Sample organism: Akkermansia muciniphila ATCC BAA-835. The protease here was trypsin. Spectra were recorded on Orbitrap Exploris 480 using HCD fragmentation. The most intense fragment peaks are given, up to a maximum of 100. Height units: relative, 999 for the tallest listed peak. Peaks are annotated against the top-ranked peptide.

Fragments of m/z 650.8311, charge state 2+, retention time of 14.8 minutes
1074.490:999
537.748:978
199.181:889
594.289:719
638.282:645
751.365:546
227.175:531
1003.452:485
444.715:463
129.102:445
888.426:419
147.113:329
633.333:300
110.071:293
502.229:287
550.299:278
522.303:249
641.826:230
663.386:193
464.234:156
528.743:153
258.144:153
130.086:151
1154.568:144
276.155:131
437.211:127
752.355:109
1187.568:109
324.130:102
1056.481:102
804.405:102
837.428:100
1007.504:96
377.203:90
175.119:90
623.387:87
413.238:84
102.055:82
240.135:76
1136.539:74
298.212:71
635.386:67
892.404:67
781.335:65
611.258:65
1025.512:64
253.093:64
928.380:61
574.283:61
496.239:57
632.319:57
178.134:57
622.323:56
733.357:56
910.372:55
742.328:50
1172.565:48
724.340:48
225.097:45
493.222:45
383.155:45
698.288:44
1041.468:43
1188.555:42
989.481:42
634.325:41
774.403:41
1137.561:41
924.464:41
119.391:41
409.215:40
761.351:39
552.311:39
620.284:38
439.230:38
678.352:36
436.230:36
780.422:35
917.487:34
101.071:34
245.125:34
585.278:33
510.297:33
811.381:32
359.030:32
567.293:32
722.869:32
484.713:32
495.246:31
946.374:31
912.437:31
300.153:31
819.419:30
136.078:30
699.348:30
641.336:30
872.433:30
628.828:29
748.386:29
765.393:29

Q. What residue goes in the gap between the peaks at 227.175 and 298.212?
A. Difference 71.037, in line with alanine (A) (residue mass 71.037).

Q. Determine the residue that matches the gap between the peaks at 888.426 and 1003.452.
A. For a gap of 115.026, the match is aspartate (D), with residue mass 115.027.

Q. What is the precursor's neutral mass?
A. (m/z − 1.00728) × 2 = 1299.648 Da.

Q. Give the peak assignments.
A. 147.113 -> y1 | 276.155 -> y2 | 377.203 -> y3 | 464.234 -> y4 | 638.282 -> y5 | 751.365 -> y6 | 888.426 -> y7 | 444.715 -> y7 2+ | 1003.452 -> y8 | 502.229 -> y8 2+ | 1074.490 -> y9 | 537.748 -> y9 2+ | 1187.568 -> y10 | 594.289 -> y10 2+ | 227.175 -> b2 | 298.212 -> b3 | 413.238 -> b4 | 550.299 -> b5 | 663.386 -> b6 | 837.428 -> b7 | 924.464 -> b8 | 1025.512 -> b9 | 129.102 -> y1-H2O | 130.086 -> y1-NH3 | 258.144 -> y2-H2O | 733.357 -> y6-H2O | 493.222 -> y8-H2O 2+ | 1056.481 -> y9-H2O | 528.743 -> y9-H2O 2+ | 819.419 -> b7-H2O | 1007.504 -> b9-H2O | 1136.539 -> b10-H2O | 199.181 -> a2 | 522.303 -> a5 | 635.386 -> a6 | 641.826 -> parent-H2O 2+ | 225.097 -> int. DH-CO | 253.093 -> int. DH | 300.153 -> int. LAD | 324.130 -> int. ADH | 437.211 -> int. LADH | 102.055 -> immonium E | 110.071 -> immonium H

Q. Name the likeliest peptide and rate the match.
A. LLADHIC[+71.0371]STEK - 0.90